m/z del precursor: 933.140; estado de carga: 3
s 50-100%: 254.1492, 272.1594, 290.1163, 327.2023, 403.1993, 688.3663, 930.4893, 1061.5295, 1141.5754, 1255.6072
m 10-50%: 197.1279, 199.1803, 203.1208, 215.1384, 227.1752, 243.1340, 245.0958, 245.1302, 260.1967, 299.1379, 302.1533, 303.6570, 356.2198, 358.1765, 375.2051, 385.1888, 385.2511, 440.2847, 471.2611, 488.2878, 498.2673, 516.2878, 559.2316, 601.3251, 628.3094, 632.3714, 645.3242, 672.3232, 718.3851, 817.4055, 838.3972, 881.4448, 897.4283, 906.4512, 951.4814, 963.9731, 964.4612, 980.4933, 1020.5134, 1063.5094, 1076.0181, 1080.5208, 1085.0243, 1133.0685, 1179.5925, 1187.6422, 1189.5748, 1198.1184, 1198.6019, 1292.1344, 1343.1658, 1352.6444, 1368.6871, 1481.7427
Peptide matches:
- ITGMLLEIDNSELLH[Carbamidomethyl]MLESPESLR, likely
Interpreted peaks: 197.1279 -> b2-H2O, 199.1803 -> internal LL-CO, 215.1384 -> b2, 227.1752 -> internal LL, 243.1340 -> internal LE, 245.1302 -> internal ML, 254.1492 -> b3-H2O, 272.1594 -> b3, 290.1163 -> internal TGM, 302.1533 -> internal GML, 356.2198 -> internal LLE, 375.2051 -> a4, 385.1888 -> b4-H2O, 403.1993 -> b4, 488.2878 -> a5, 498.2673 -> b5-H2O, 516.2878 -> b5, 601.3251 -> y5, 628.3094 -> y10++, 688.3663 -> y6, 817.4055 -> y7, 897.4283 -> y15-H2O++, 906.4512 -> y15++, 930.4893 -> y8, 963.9731 -> y16++, 1020.5134 -> y17++, 1061.5295 -> y9, 1076.0181 -> y18-H2O++, 1085.0243 -> y18++, 1133.0685 -> y19-NH3++, 1141.5754 -> y19++, 1198.1184 -> y20++, 1255.6072 -> y10, 1292.1344 -> y22++, 1368.6871 -> y11

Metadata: Organisms in this study: Caenorhabditis elegans and Homo sapiens. Digestion protease: trypsin. Note that the data were acquired on Q Exactive HF with HCD fragmentation.